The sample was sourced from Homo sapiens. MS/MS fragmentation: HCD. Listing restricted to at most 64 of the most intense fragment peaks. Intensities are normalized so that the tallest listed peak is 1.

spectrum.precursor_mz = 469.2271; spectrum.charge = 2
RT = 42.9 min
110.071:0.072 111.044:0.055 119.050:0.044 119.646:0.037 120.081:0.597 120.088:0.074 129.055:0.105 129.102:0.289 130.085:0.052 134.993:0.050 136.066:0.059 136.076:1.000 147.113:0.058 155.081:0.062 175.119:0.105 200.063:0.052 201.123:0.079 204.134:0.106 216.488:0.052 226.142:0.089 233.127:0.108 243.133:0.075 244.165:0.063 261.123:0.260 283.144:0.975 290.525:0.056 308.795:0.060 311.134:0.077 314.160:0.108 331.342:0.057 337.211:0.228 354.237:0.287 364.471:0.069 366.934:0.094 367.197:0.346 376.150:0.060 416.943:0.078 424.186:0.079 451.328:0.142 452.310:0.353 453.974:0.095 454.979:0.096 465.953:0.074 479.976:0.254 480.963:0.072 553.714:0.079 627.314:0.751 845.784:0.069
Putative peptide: YFPYYGK
Confidence in the match: uncertain
Neutral mass: 936.440 Da
Peak assignments:
  120.08 F immonium
  129.10 y1-H2O
  130.09 y1-NH3
  136.08 Y immonium
  147.11 y1
  204.13 y2
  233.13 int. PY-CO
  261.12 int. PY
  283.14 a2
  314.16 y5++
  367.20 y3
  424.19 int. PYY
  627.31 y5